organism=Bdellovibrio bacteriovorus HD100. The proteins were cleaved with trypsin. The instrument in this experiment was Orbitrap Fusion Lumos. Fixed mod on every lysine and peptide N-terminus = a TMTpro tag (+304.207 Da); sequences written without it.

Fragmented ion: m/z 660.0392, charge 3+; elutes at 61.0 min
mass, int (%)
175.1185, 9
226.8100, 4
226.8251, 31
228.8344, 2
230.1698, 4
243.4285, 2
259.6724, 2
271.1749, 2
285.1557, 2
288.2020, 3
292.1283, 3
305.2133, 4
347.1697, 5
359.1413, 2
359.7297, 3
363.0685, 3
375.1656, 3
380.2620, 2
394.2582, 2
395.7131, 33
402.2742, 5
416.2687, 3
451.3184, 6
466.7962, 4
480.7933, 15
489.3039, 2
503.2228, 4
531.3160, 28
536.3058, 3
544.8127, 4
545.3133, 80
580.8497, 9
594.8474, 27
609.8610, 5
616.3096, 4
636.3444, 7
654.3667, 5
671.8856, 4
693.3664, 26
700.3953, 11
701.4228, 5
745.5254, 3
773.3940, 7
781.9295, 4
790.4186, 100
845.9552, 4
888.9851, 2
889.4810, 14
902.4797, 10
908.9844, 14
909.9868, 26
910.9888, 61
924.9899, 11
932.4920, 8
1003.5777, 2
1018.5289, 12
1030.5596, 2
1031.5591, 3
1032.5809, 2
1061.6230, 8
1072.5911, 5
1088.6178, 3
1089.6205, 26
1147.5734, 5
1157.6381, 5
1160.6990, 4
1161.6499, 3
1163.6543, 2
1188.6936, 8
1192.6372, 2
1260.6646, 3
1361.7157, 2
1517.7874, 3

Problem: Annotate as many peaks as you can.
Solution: 175.1185: y1+ +R | 288.2020: y2+ +L | 636.3444: y5+ +GYQ | 693.3664: y6+ +G | 790.4186: y7+ +P | 395.7131: y7++ | 889.4810: y8+ +V | 1018.5289: y9+ +E | 1147.5734: y10+ +E | 1260.6646: y11+ +L | 1517.7874: y14+ +GVT | 259.6724: b2++ +RG | 359.7297: b4++ +VT | 480.7933: b6++ +LE | 1089.6205: b7+ +E | 545.3133: b7++ | 1188.6936: b8+ +V | 594.8474: b8++ | 671.8856: b10++ +PG | 700.3953: b11++ +G | 781.9295: b12++ +Y | 845.9552: b13++ +Q | 271.1749: y2-NH3+ | 773.3940: y7-NH3+ | 701.4228: b4-NH3+ | 1072.5911: b7-NH3+ | 536.3058: b7-H2O++ | 1061.6230: a7+ | 1160.6990: a8+ | 654.3667: precursor-NH3+++ | 292.1283: YQ internal | 375.1656: PGGY internal | 503.2228: PGGYQ internal | 616.3096: PGGYQL internal | 305.2133: whole tag

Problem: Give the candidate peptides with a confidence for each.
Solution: RGVTLEEVPGGYQLR
Probability: 99%